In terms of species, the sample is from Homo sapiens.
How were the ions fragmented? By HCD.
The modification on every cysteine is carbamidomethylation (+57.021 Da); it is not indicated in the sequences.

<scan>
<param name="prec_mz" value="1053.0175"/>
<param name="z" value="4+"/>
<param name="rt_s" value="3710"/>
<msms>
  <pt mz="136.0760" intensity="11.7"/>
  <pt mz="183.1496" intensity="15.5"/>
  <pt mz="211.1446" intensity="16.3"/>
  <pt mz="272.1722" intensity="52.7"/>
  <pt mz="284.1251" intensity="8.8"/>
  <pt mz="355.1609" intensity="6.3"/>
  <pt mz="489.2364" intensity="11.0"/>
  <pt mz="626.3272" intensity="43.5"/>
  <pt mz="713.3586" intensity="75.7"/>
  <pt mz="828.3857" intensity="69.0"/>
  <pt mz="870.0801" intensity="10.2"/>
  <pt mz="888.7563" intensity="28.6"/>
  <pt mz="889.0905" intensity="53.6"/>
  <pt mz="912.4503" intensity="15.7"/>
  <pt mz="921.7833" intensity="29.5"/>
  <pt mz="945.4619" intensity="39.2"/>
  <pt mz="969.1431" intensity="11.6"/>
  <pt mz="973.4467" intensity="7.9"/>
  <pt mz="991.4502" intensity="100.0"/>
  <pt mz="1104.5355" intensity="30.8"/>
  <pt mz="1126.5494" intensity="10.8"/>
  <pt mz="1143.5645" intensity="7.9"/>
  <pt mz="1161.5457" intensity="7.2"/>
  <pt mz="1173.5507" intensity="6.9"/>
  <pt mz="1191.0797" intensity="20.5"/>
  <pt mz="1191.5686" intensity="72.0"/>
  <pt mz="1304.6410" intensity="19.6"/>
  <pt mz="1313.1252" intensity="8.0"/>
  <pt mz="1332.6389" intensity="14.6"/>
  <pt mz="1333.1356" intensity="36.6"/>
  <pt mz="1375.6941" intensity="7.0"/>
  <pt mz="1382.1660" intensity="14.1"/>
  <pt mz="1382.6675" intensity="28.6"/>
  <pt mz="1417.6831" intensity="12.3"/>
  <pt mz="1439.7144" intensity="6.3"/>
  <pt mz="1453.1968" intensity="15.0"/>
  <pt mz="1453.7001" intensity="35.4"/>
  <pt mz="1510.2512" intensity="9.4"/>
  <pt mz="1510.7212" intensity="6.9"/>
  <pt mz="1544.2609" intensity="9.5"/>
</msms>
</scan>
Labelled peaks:
272.1722,y2 +PR
626.3272,y5 +PQE
713.3586,y6 +S
828.3857,y7 +D
991.4502,y8 +Y
1104.5355,y9 +L
1191.5686,y10 +S
1304.6410,y11 +L
1375.6941,y12 +A
211.1446,b2 +PL
489.2364,b4 +YD
1126.5494,b19²⁺
1191.0797,b20²⁺ +E
1332.6389,b23²⁺ +PEG
888.7563,b23³⁺
1382.1660,b24²⁺ +V
921.7833,b24³⁺
1417.6831,b25²⁺ +A
945.4619,b25³⁺
1453.1968,b26²⁺ +A
969.1431,b26³⁺
973.4467,y8-H2O
1173.5507,y10-H2O
1143.5645,b10-H2O
1544.2609,b28-H2O²⁺
183.1496,a2
284.1251,internal PEG
355.1609,internal PQE
136.0760,immonium Y
889.0905,b23³⁺ 13C
1333.1356,b23²⁺ 13C
1382.6675,b24²⁺ 13C
1453.7001,b26²⁺ 13C
Suggested sequence: PLYDSIEETLPPRPDHIYDEPEGVAALSLYDSPQEPR
Match confidence: 0.90
Modified residues: none; Precursor mass error: +4.3 ppm; Protein match: Docking protein 2 (DOK2, O60496); Protein positions: 328-364; Protein's organism: Homo sapiens; Order taken from the database: P1-L2, Y3-D4, S5-D19, P21-G23, P33-E35, P36-R37